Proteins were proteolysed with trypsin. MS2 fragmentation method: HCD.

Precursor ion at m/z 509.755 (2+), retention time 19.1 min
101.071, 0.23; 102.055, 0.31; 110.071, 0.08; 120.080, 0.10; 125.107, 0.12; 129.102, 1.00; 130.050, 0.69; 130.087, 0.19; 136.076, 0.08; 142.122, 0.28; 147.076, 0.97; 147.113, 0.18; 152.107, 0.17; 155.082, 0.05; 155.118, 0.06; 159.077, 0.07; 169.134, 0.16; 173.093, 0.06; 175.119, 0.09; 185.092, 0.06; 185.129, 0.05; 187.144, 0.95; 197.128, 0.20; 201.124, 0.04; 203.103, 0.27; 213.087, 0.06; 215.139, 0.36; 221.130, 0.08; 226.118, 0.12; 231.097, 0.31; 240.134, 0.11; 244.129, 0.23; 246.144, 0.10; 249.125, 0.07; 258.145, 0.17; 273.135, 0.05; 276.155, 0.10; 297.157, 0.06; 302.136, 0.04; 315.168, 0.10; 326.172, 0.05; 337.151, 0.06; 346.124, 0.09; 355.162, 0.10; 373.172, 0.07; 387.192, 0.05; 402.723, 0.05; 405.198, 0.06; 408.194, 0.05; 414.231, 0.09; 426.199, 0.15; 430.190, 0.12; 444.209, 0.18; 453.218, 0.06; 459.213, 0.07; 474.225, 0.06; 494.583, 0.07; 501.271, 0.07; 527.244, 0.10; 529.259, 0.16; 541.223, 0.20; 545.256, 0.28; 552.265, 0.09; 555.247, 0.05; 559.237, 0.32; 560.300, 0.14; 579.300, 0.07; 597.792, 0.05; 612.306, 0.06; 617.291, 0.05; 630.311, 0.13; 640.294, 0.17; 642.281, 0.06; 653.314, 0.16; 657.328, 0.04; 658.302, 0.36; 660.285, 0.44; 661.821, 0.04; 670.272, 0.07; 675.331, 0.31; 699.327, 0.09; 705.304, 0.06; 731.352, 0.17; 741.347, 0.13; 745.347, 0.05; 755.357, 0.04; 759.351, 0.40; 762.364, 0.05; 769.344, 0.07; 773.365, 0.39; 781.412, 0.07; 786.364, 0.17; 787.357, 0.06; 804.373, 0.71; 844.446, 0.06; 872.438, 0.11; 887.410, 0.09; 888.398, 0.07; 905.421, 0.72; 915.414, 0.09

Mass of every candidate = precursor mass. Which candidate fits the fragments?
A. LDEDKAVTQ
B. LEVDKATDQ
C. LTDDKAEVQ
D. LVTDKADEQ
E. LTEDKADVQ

LTEDKADVQ, candidate E. A count of matched b and y ions gives 4 for A, 4 for B, 9 for C, 5 for D and 12 for E.

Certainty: 99%
Ions assigned:
y_1 147.076
a_2 187.144
y_8 905.421
y_7 804.373
y_1-NH3 130.050
b_7 773.365
b_2 215.139
y_6-NH3 658.302
Imm-E 102.055
TE internal 231.097
y_6 675.331
TE-CO internal 203.103
Imm-Q 101.071
DK internal 244.129
b_2-H2O 197.128
y_8-H2O++ 444.209
y_7-H2O 786.364
y_5 560.300
DKAD internal 430.190
b_8 872.438
DKA internal 315.168
y_2 246.144
EDK-H2O internal 355.162
TED internal 346.124
y_8-H2O 887.410
KADV internal 414.231
y_8-NH3 888.398
b_4 459.213
EDK internal 373.172
y_7-NH3 787.357
a_8 844.446
TE-H2O internal 213.087
y_8++ 453.218
b_7++ 387.192
b_3-H2O 326.172
b_7-H2O 755.357
y_6-H2O 657.328